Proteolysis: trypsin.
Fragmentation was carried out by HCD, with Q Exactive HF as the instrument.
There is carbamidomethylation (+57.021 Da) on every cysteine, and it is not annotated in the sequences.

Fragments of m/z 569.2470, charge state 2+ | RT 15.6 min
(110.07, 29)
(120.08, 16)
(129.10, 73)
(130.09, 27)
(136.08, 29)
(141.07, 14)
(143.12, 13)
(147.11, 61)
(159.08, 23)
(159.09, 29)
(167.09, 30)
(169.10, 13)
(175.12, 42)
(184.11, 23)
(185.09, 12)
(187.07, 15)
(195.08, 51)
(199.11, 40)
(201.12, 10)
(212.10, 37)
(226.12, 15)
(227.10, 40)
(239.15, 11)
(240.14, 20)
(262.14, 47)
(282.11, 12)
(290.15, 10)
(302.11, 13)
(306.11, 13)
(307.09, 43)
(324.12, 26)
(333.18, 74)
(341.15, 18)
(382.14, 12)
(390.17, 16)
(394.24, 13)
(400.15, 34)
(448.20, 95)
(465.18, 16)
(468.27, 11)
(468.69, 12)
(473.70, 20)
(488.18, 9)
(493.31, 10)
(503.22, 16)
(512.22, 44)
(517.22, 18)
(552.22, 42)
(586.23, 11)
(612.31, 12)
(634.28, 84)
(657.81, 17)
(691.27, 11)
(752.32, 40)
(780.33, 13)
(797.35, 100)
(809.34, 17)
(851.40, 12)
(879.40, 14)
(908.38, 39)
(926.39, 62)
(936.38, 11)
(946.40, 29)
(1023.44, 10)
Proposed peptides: {"NPEYWDADK": 0.99}
Mods: none
Formula: C51H68N12O18
Theoretical neutral mass: 1136.4775 Da
Explained intensity: 63%
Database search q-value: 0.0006
Ion assignments: y1-H2O = 129.10, y1-NH3 = 130.09, imm Y = 136.08, y1 = 147.11, DA-CO internal = 159.08, imm W = 159.09, a2 = 184.11, DA internal = 187.07, b2-NH3 = 195.08, PE-CO internal = 199.11, b2 = 212.10, PE internal = 227.10, y2 = 262.14, WD internal = 302.11, b3-NH3 = 324.12, y3 = 333.18, b3 = 341.15, PEY internal = 390.17, y4 = 448.20, YWD internal = 465.18, WDAD internal = 488.18, y8-H2O²⁺ = 503.22, y8²⁺ = 512.22, y5 = 634.28, y6-NH3 = 780.33, y6 = 797.35, y7-H2O = 908.38, y7 = 926.39, y8 = 1023.44